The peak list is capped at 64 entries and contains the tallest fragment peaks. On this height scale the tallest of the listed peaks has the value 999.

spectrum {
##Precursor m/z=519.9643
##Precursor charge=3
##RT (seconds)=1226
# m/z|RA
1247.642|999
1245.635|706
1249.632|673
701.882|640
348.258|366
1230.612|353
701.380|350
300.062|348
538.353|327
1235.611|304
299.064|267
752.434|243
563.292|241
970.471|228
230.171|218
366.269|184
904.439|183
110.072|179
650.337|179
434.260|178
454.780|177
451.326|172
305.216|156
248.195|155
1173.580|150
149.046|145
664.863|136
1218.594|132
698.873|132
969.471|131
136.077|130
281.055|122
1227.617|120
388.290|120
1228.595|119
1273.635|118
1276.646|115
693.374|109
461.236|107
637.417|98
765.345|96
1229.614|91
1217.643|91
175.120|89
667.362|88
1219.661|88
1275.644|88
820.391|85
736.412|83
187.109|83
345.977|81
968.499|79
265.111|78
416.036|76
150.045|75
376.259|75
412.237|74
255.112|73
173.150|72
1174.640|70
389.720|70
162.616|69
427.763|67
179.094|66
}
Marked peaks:
451.326  y(1) +K[TMTpro]
538.353  y(2) +S
637.417  y(3) +V
454.780  y(5)++ +RD
434.260  b(1) +[TMTpro]-E
650.337  b(3) +TD
461.236  b(5)++ +RD
904.439  b(5)-NH3
305.216  whole tag
Proposed sequence: [TMTpro]-ETDRDVSK[TMTpro]
How sure: 0.90
Monoisotopic mass: 1556.8655 Da
Share of listed intensity explained: 13%
Cleavages seen: 5 of 7
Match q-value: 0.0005
Protein: 480-kDa ankyrinG (Ank3, W6PPR4)
Organism: Mus musculus

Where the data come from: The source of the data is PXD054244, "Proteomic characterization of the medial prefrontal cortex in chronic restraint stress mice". Taxonomy: Mus musculus. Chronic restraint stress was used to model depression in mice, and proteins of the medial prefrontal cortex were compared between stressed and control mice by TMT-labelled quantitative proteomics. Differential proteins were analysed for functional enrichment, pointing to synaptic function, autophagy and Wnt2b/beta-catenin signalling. The digesting enzyme was trypsin. For these measurements the instrument was Orbitrap Fusion Lumos.